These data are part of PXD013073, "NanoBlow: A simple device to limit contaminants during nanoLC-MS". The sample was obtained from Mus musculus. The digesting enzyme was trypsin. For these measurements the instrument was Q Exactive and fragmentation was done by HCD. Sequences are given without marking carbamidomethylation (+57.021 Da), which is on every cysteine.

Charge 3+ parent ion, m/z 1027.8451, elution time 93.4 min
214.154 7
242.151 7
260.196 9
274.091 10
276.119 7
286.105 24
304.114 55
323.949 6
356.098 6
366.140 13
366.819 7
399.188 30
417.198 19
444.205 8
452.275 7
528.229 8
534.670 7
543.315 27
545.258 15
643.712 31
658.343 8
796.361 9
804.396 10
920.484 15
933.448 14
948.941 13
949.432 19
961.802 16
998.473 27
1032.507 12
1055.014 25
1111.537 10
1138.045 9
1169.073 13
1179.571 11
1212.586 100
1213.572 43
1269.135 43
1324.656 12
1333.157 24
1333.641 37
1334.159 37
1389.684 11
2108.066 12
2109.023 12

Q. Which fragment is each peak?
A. 260.196 y2, 543.315 y5, 804.396 y7, 933.448 y8, 1032.507 y9, 1179.571 y10, 948.941 y16 2+, 998.473 y17 2+, 2109.023 y18, 1055.014 y18 2+, 1169.073 y20 2+, 1212.586 y21 2+, 1269.135 y22 2+, 1333.157 y23 2+, 1389.684 y24 2+, 304.114 b3, 417.198 b4, 545.258 b5, 658.343 b6, 1324.656 y23-NH3 2+, 286.105 b3-H2O, 399.188 b4-H2O, 528.229 b5-NH3, 276.119 a3, 214.154 internal LQ-CO, 242.151 internal LQ

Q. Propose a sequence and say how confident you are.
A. SDTLQISDLLVSESREEFVETCPGELK
Est. probability: 0.99
Alternative assignments: n/a

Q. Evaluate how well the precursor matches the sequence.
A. The calculated m/z equals 1027.8359; accordingly, the error equals +8.9 ppm.

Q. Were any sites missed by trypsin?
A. 1, after R15.

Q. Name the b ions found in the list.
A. b3, b4, b5 and b6.